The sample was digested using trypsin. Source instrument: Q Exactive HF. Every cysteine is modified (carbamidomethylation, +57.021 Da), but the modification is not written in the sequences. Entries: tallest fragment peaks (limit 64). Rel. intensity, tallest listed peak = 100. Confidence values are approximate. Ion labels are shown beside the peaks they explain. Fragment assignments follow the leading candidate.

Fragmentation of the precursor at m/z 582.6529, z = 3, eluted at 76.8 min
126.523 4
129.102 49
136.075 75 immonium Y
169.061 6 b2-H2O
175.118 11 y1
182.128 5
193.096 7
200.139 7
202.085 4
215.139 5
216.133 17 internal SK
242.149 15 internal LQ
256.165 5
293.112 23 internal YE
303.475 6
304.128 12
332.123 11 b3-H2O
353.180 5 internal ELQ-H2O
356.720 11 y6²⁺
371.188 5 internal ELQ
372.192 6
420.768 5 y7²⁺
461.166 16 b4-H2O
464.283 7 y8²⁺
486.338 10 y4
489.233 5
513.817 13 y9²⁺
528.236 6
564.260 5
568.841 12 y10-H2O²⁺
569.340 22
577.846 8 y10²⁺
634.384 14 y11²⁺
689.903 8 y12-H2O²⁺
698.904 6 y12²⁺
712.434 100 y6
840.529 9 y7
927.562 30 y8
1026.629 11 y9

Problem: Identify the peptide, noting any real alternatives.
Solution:
  EGYELQVSKPEVIVR | confident, 99%

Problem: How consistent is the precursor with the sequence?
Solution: m/z (calc) = 582.6526; error = +0.5 ppm.